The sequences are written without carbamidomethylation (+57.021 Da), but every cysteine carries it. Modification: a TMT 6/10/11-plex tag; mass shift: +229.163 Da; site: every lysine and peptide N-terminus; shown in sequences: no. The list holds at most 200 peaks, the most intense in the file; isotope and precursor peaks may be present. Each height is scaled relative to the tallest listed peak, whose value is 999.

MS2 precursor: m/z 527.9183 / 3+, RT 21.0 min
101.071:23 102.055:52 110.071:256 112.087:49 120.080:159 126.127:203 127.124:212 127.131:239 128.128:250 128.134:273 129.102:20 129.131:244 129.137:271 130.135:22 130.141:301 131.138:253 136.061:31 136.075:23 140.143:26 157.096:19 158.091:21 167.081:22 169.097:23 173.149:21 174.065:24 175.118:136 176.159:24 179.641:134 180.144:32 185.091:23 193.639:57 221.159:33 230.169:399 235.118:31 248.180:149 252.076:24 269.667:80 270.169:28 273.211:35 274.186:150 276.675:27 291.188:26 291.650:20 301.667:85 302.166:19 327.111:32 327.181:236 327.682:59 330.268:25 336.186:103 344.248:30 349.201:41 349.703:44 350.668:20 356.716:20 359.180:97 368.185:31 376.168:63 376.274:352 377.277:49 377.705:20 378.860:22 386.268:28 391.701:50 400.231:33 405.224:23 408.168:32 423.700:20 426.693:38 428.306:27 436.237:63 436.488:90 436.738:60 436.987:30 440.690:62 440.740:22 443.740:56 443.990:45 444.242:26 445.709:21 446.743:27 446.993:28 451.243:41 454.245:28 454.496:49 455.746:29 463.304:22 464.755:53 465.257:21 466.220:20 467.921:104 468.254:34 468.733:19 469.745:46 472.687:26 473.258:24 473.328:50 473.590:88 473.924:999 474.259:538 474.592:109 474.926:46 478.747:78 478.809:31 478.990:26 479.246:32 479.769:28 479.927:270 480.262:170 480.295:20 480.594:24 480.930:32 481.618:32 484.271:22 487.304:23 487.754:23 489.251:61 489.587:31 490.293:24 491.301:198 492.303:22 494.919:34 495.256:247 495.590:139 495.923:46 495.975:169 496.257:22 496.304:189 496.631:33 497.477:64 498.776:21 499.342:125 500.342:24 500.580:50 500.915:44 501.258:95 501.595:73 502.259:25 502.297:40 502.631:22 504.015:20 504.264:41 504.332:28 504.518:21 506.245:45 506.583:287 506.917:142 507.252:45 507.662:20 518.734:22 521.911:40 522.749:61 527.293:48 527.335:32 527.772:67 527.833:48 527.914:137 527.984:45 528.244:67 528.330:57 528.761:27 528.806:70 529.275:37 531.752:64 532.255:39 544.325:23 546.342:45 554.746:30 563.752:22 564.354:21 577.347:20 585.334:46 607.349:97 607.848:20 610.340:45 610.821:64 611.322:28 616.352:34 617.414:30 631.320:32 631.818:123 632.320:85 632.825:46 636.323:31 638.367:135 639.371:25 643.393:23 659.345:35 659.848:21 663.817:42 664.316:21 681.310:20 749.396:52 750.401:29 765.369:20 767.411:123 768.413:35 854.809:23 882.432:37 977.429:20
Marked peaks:
whole tag	230.17
y1	376.27
tag reporter	130.14
precursor-CH4SO+++	506.58
tag reporter	128.13
tag reporter	129.14
tag reporter	131.14
tag reporter	128.13
precursor-H3PO4+++	495.26
tag reporter	129.13
tag reporter	127.13
tag reporter	127.12
tag reporter	126.13
y2	491.30
imm F	120.08
precursor-CH4SO+++ M+1	506.92
precursor-H3PO4+++ M+1	495.59
precursor+++	527.91
y3	638.37
y4	767.41
b4-H3PO4++	359.18
b3-H3PO4++	301.67
precursor+++ M+1	528.24
b1++	193.64
imm E	102.06
y4-H2O	749.40
imm R-NH3	112.09
y1 M+1	377.28
precursor-H3PO4+++ M+2	495.92
precursor-CH4SO+++ M+2	507.25
precursor-H2O+++	521.91
y5	882.43
y4 M+1	768.41
b4++	408.17
b7-H3PO4++	554.75
y4-H2O M+1	750.40
b1	386.27
b5++	472.69
y3 M+1	639.37
y2 M+1	492.30
tag reporter	130.14
precursor-H3PO4+++ M+3	496.26
b5-H3PO4++	423.70
b3-H3PO4++ M+1	302.17
Leading candidate: RM[Oxidation]S[Phospho]DEFDK
Assignment confidence: near certain, 99%
Alternatives: -
Modifications: oxidation on M2 and phosphorylation on S3
Chemical formula: C58[13C]8H107N14[15N]2O24PS
Error: +1.2 ppm
Share of listed intensity explained: 38%
Cleavages seen: 6 of 7
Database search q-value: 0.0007
Source protein: BCL2 associated agonist of cell death b isoform X1 (badb, A0AC58G053)
Protein's organism: Danio rerio
Measured neutral mass: 1580.733 Da

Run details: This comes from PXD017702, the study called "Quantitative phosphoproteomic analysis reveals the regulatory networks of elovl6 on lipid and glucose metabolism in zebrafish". The sample was sourced from Danio rerio. The proteins were cleaved with trypsin. Fragmentation by HCD; spectra measured on Q Exactive Plus.